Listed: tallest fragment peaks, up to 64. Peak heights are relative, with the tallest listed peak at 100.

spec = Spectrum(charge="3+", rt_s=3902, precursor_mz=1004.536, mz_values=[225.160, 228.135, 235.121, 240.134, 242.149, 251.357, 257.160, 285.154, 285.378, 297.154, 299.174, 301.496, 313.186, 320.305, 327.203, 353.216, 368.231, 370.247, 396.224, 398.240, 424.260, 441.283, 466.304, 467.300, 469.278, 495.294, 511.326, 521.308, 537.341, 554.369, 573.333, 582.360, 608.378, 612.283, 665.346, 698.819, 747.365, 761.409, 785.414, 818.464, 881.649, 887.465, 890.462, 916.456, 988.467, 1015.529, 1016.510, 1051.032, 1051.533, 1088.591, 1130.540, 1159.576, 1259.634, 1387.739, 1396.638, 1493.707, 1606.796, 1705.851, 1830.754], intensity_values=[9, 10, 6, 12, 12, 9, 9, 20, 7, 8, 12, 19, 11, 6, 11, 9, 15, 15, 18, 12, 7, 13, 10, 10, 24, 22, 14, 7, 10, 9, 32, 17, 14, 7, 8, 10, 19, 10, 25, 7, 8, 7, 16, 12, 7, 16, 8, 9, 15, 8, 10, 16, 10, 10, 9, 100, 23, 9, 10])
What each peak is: 573.33 is y(5)+, 785.41 is y(7)+, 916.46 is y(8)+, 1015.53 is y(9)+, 1130.54 is y(10)+, 1396.64 is y(12)+, 698.82 is y(12)++, 1493.71 is y(13)+, 747.37 is y(13)++, 1606.80 is y(14)+, 1705.85 is y(15)+, 1051.03 is y(20)++, 327.20 is b(4)+, 398.24 is b(5)+, 511.33 is b(6)+, 582.36 is b(7)+, 370.25 is a(5)+, 554.37 is a(7)+, 228.14 is int. AGV, 235.12 is int. PH, 240.13 is int. PAA, 242.15 is int. IGA, 297.15 is int. PAAG, 299.17 is int. AAGV, 313.19 is int. GALA, 396.22 is int. PAAGV, 495.29 is int. PAAGVV, 1051.53 is y(20)++ M+1
Match: GVIGALALSEPAAGVVLPHEDVMPDIVADR, probability 0.90
Elemental formula: C133H219N35O42S; Monoisotopic mass: 3010.5798 Da; Matched intensity: 59%; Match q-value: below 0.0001; Protein: DUF1015 domain-containing protein (OGH68_07740, A0ABY6I6K4); Taxon: Streptomyces peucetius

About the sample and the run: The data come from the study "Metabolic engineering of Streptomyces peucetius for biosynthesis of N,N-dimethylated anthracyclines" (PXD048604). The sample was taken from Streptomyces peucetius subsp. caesius. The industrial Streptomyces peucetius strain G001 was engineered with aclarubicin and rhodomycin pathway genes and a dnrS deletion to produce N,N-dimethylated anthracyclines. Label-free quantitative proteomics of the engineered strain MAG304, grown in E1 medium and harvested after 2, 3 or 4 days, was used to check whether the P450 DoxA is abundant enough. The sample was digested using trypsin. Spectra were recorded on Q Exactive HF using HCD fragmentation.